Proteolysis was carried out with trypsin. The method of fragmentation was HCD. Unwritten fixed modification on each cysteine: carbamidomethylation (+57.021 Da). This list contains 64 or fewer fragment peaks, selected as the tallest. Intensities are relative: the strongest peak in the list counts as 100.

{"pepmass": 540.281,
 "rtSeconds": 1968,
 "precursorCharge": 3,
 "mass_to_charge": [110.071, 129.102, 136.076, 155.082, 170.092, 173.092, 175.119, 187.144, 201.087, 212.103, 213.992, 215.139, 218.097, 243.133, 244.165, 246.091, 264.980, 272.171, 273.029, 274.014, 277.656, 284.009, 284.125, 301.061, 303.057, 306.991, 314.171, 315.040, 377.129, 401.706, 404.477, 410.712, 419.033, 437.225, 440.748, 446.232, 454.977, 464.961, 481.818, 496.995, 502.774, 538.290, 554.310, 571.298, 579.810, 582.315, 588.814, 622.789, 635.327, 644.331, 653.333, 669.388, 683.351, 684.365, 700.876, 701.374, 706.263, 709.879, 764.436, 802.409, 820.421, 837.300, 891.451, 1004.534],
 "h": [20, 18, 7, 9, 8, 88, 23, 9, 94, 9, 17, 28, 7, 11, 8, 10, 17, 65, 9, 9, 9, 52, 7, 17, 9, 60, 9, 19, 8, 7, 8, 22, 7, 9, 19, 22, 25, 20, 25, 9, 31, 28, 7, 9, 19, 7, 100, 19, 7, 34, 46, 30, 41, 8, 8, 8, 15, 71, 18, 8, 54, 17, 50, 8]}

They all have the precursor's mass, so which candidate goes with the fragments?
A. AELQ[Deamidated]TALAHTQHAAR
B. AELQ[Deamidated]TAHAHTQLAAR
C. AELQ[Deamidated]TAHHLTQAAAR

Choice A (AELQ[Deamidated]TALAHTQHAAR).

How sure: 99%
Assigned peaks: {"110.071": "immonium H", "173.092": "a2+", "175.119": "y1+", "201.087": "b2+", "215.139": "internal EL-CO", "243.133": "internal EL", "314.171": "b3+", "401.706": "y7-H2O++", "410.712": "y7++", "437.225": "y4-NH3+", "446.232": "y8++", "502.774": "y9++", "538.290": "y10++", "579.810": "y11-H2O++", "582.315": "y5+", "588.814": "y11++", "644.331": "y12-H2O++", "653.333": "y12++", "683.351": "y6+", "700.876": "y13-H2O++", "701.374": "y13-NH3++", "709.879": "y13++", "802.409": "y7-H2O+", "820.421": "y7+", "891.451": "y8+", "1004.534": "y9+"}